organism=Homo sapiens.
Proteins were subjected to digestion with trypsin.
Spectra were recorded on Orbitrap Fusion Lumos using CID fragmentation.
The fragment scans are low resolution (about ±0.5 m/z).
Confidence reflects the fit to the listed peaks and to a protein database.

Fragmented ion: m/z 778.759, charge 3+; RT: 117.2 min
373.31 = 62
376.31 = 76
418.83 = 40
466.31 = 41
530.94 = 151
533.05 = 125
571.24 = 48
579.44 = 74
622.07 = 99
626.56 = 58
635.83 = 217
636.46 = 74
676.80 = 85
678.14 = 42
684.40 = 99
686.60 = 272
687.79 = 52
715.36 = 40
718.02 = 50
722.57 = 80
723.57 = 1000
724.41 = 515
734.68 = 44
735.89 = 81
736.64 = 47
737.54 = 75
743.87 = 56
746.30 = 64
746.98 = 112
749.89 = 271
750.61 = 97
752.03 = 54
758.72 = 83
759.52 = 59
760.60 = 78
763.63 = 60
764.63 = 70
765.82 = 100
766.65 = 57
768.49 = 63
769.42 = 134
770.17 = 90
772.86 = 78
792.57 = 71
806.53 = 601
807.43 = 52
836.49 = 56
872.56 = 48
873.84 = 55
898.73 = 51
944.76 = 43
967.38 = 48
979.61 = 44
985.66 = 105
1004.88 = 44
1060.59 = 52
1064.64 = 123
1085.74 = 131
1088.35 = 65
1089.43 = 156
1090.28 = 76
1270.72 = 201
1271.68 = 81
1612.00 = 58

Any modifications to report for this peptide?
Yes. Modification(s): a TMT 6/10/11-plex tag on the N-terminus and a TMT 6/10/11-plex tag on K16.

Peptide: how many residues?
Length: 16 residues.

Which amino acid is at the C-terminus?
Lysine, written K.

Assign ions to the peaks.
373.31 (b4++) | 376.31 (y1+) | 418.83 (y5++) | 466.31 (b6++) | 530.94 (b7++) | 533.05 (y7++) | 579.44 (b8++) | 626.56 (y3+) | 635.83 (b9++) | 684.40 (b10++) | 723.57 (y4+) | 724.41 (y4+ iso1) | 749.89 (b11++) | 772.86 (parent-H2O+++) | 806.53 (b12++) | 836.49 (y5+) | 898.73 (b14++) | 1060.59 (b7+) | 1064.64 (y7+) | 1270.72 (b9+) | 1271.68 (b9+ iso1) | 1612.00 (b12+)

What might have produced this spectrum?
[+229.1629]-RLMDGEEPLPMLPSYK[+229.1629] - 99%

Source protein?
DNA topoisomerase 2-alpha (TOP2A, P11388), residues 878 to 893.